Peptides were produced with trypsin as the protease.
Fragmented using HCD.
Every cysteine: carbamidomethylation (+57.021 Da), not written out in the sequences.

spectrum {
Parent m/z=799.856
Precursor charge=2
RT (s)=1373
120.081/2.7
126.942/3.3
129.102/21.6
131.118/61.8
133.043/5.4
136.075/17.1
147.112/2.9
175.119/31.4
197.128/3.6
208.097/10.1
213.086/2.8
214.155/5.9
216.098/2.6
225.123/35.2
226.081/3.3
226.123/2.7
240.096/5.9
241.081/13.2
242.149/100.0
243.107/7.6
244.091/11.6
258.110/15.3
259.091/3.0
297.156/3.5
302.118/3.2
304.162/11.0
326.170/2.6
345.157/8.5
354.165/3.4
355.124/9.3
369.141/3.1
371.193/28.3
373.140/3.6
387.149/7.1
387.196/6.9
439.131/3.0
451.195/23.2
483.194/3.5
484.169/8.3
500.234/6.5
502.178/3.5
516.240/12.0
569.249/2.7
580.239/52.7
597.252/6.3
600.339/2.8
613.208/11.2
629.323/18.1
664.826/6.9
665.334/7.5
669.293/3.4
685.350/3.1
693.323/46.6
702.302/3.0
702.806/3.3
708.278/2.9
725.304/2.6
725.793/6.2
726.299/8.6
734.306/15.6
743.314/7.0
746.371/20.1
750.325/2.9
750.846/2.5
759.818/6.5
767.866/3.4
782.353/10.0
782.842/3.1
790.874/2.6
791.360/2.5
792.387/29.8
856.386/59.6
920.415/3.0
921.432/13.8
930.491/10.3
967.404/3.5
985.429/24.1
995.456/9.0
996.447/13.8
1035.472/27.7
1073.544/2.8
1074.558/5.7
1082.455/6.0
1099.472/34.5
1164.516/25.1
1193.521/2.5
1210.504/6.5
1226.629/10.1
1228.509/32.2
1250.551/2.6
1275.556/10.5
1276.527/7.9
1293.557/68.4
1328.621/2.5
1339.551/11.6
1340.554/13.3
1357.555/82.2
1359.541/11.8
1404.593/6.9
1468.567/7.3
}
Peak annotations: y1+ (175.119); y2+ (304.162); y3+ (451.195); y4+ (580.239); y5+ (693.323); y6+ (856.386); y7+ (985.429); y8+ (1099.472); y9+ (1228.509); y10+ (1357.555); b2+ (242.149); b3+ (371.193); b4+ (500.234); b6+ (743.314); y3-CH4SO+ (387.196); y4-CH4SO+ (516.240); y5-CH4SO+ (629.323); y6-CH4SO+ (792.387); y7-CH4SO+ (921.432); y8-CH4SO+ (1035.472); y9-CH4SO+ (1164.516); y9-H2O+ (1210.504); y10-CH4SO+ (1293.557); y10-H2O+ (1339.551); y11-H2O++ (734.306); b2-NH3+ (225.123); b3-NH3+ (354.165); b5-NH3+ (597.252); b6-H2O+ (725.304); b6-NH3+ (726.299); a2+ (214.155); internal-EN-CO (216.098); internal-EN-H2O (226.081); internal-QE-H2O (240.096); internal-EE-H2O (241.081); internal-EN (244.091); internal-QE (258.110); internal-EE (259.091); internal-QEE-H2O (369.141); internal-QEE (387.149); internal-EENE (502.178); imm(Y) (136.075); y10-H2O+ M+1 (1340.554)
Call: LQEENEYLEM(ox)ER [99%]
Share of listed intensity explained: 70%; Order not fixed by the main ion series: L1-Q2